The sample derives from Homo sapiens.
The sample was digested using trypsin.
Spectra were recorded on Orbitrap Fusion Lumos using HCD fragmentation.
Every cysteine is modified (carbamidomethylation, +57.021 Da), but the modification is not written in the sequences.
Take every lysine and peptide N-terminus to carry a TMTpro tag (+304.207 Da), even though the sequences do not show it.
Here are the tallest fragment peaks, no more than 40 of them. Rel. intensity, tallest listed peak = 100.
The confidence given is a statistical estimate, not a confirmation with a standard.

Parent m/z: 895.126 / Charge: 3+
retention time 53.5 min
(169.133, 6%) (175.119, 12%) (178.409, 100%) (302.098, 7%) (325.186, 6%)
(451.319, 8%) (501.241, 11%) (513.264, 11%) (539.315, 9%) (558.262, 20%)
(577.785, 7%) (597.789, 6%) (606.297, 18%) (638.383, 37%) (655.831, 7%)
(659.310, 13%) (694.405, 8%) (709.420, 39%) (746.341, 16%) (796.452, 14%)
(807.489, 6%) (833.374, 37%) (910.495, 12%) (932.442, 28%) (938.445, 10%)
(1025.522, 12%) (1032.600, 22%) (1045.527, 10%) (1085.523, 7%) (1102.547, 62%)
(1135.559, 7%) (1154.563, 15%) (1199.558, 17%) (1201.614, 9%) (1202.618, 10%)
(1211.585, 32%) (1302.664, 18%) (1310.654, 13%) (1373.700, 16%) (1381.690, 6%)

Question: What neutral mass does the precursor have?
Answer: 2682.356 Da, where the mass equals 3 times (m/z − 1.00728).

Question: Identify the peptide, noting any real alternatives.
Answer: SFVASNDEGVATVGLVSSTGPGGDR (confidence 99%)

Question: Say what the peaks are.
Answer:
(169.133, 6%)[?] (175.119, 12%)[y1] (178.409, 100%)[?] (302.098, 7%)[internal DEG] (325.186, 6%)[?]
(451.319, 8%)[?] (501.241, 11%)[y5] (513.264, 11%)[?] (539.315, 9%)[b2] (558.262, 20%)[y6]
(577.785, 7%)[?] (597.789, 6%)[?] (606.297, 18%)[?] (638.383, 37%)[b3] (655.831, 7%)[?]
(659.310, 13%)[y7] (694.405, 8%)[?] (709.420, 39%)[b4] (746.341, 16%)[y8] (796.452, 14%)[b5]
(807.489, 6%)[?] (833.374, 37%)[y9] (910.495, 12%)[b6] (932.442, 28%)[y10] (938.445, 10%)[?]
(1025.522, 12%)[b7] (1032.600, 22%)[?] (1045.527, 10%)[y11] (1085.523, 7%)[y12-NH3] (1102.547, 62%)[y12]
(1135.559, 7%)[?] (1154.563, 15%)[b8] (1199.558, 17%)[?] (1201.614, 9%)[y13] (1202.618, 10%)[y13 M+1]
(1211.585, 32%)[b9] (1302.664, 18%)[y14] (1310.654, 13%)[b10] (1373.700, 16%)[y15] (1381.690, 6%)[b11]

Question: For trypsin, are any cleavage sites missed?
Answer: None were missed.